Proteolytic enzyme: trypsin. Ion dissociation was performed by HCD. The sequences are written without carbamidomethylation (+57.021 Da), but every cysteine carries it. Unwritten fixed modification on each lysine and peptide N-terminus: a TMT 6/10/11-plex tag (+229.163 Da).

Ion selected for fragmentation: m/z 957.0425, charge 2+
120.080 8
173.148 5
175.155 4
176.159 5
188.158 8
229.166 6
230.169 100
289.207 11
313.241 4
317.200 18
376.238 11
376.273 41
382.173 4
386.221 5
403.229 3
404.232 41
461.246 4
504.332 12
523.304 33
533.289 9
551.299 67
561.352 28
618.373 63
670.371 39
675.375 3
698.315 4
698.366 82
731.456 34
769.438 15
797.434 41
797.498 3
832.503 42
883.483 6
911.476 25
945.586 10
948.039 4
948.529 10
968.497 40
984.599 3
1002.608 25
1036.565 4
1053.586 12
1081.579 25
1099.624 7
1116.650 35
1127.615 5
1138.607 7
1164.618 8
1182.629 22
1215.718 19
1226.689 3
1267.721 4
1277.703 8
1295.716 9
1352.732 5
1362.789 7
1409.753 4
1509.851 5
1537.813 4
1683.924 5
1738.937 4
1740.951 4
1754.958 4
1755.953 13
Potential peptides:
1. SSFFVNGLTLGGQK	0.99
PTMs: only the fixed ones; Error: -6.2 ppm; Matched intensity: 91%; Bonds covered: 13 of 13; Observed mass: 1912.070 Da; Residues whose order the peaks leave open: none
Fragment annotation: Imm-F 120.08, intact tag 230.17, a1 289.21, b1 317.20, a2 376.24, y1 376.27, SFF internal 382.17, b2-H2O 386.22, b2 404.23, y2 504.33, a3 523.30, b3-H2O 533.29, b3 551.30, y3 561.35, y4 618.37, a4 670.37, b4 698.37, y5 731.46, a5 769.44, b5 797.43, y6 832.50, a6 883.48, b6 911.48, y7 945.59, precursor-H2O++ 948.04, precursor-NH3++ 948.53, b7 968.50, y8-H2O 984.60, y8 1002.61, a8 1053.59, b8 1081.58, y9-NH3 1099.62, y9 1116.65, b9-H2O 1164.62, b9 1182.63, y10 1215.72, a10 1267.72, b10-H2O 1277.70, b10 1295.72, b11 1352.73, y11 1362.79, b12 1409.75, y12 1509.85, b13 1537.81